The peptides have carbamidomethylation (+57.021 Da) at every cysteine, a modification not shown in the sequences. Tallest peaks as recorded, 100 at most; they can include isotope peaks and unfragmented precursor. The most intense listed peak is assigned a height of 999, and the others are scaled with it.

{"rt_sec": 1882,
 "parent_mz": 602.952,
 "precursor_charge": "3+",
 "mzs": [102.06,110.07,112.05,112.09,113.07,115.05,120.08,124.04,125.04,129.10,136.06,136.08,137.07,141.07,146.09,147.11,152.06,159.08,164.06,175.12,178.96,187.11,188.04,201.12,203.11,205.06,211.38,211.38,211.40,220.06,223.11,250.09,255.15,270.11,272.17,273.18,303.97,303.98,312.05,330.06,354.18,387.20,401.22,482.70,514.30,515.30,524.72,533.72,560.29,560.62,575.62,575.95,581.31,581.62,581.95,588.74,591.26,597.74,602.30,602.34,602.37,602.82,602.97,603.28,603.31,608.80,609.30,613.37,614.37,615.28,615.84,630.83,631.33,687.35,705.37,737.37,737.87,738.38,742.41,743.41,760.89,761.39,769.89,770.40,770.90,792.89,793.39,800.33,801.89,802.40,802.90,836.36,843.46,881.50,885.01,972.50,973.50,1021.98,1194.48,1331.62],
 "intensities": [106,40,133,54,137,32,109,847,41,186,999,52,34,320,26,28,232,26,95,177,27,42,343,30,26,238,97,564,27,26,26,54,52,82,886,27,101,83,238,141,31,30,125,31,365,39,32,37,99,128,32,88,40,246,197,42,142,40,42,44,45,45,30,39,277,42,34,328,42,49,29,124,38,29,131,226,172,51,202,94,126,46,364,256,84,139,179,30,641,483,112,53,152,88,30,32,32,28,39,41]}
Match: GM(+15.99)ETRPM(+15.99)ETEVLEPR [near certain]
Chemical formula: C73H123N21O28S2
Intensity explained: 52%
Backbone bonds with an ion: 11 of 14
Source protein: Cleavage stimulation factor subunit 2 tau variant (Cstf2t, Q8C7E9)
Position in protein: 427-441
Fragment ions:
- 102.06: Imm-E
- 112.09: Imm-R-NH3
- 141.07: b2-CH4SO
- 175.12: y1
- 205.06: b2
- 255.15: y2-NH3
- 270.11: b3-CH4SO
- 272.17: y2
- 273.18: y2 isotope
- 387.20: int. ETR
- 401.22: y3
- 482.70: b8++
- 514.30: y4
- 515.30: y4 isotope
- 581.62: prec-CH4SO+++
- 581.95: prec-CH4SO+++ isotope
- 588.74: b10-H2O++
- 591.26: b5
- 597.74: b10++
- 608.80: y10++
- 609.30: y10++ isotope
- 613.37: y5
- 614.37: y5 isotope
- 705.37: y12-CH4SO++
- 737.37: y12++
- 737.87: y12++ isotope
- 738.38: y12++ 2nd isotope
- 742.41: y6
- 743.41: y6 isotope
- 769.89: y13-CH4SO++
- 770.40: y13-CH4SO++ isotope
- 770.90: y13-CH4SO++ 2nd isotope
- 792.89: y13-H2O++
- 793.39: y13-H2O++ isotope
- 801.89: y13++
- 802.40: y13++ isotope
- 802.90: y13++ 2nd isotope
- 843.46: y7
- 972.50: y8
- 973.50: y8 isotope
- 1194.48: b10

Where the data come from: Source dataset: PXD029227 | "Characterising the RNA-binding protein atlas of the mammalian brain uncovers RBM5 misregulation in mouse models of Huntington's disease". The sample was sourced from Mus musculus. Recorded for this sample: material: brain hemisphere dissociated cells; genotype: wild type (R6/2 littermate); treatment: UV cross-linked (254 nm); extract: oligo(dT) pull-down of RNA-bound peptides; method: Q Exactive HF, C18 nanoLC, DDA. Peptides were produced with trypsin as the protease. Fragmentation type: HCD.